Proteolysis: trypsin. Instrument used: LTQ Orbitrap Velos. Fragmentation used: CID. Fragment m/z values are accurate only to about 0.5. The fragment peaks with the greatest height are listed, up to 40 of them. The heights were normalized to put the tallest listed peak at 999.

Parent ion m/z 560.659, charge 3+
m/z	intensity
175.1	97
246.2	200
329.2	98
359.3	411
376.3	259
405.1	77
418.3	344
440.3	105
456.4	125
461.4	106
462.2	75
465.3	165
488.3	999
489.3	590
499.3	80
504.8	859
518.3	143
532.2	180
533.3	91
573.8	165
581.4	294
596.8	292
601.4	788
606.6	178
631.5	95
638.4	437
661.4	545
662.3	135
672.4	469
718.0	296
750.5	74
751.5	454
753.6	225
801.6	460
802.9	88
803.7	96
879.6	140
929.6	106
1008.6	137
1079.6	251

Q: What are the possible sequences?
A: {"(+304.21)-LYGLQEALEIAR": 0.99}

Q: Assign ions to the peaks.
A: 175.1: y1+ | 246.2: y2+ | 359.3: y3+ | 376.3: b4++ | 418.3: b1+ | 440.3: b5++ | 456.4: y8-H2O++ | 465.3: y8++ | 488.3: y4+ | 504.8: b6++ | 581.4: b2+ | 596.8: b8++ | 601.4: y5+ | 638.4: b3+ | 661.4: b9++ | 672.4: y6+ | 718.0: b10++ | 751.5: b4+ | 753.6: b11++ | 801.6: y7+ | 879.6: b5+ | 929.6: y8+ | 1008.6: b6+ | 1079.6: b7+